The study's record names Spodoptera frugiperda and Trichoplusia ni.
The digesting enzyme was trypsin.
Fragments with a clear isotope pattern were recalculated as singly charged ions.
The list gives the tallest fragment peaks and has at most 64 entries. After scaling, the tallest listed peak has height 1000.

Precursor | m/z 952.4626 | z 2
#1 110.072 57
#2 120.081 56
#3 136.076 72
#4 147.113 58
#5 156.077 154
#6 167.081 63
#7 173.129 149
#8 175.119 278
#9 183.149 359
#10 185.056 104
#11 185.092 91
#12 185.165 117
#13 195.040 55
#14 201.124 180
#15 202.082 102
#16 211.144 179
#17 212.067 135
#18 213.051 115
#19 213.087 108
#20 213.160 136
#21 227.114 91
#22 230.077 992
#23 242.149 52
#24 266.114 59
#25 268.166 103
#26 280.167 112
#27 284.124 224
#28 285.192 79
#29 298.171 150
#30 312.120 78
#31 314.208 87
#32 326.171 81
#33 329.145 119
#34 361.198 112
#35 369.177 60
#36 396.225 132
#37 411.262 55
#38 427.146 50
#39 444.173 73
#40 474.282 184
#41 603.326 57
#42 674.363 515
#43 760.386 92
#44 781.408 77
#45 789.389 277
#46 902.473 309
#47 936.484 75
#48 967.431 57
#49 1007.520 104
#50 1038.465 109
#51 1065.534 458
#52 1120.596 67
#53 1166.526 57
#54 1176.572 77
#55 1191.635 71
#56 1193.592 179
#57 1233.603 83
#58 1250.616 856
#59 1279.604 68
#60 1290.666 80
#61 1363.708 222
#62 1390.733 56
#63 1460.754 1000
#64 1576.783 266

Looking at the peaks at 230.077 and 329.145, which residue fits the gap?
Subtraction gives 99.068, which matches the residue mass of valine (V) (99.068).

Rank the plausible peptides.
DNVDPLGQYLDAELWR
Reliability: 0.99

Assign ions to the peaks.
  175.119 y1
  361.198 y2
  474.282 y3
  603.326 y4
  674.363 y5
  789.389 y6
  902.473 y7
  1065.534 y8
  1193.592 y9
  1250.616 y10
  1363.708 y11
  1460.754 y12
  230.077 b2
  329.145 b3
  444.173 b4
  1176.572 y9-NH3
  212.067 b2-H2O
  213.051 b2-NH3
  312.120 b3-NH3
  427.146 b4-NH3
  202.082 a2
  183.149 internal PL-CO
  185.092 internal DP-CO
  211.144 internal PL
  213.087 internal DP
  268.166 internal PLG
  326.171 internal DPL
  396.225 internal PLGQ
  136.076 imm Y

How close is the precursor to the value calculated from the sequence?
theoretical_mz=952.4629; error=-0.3 ppm.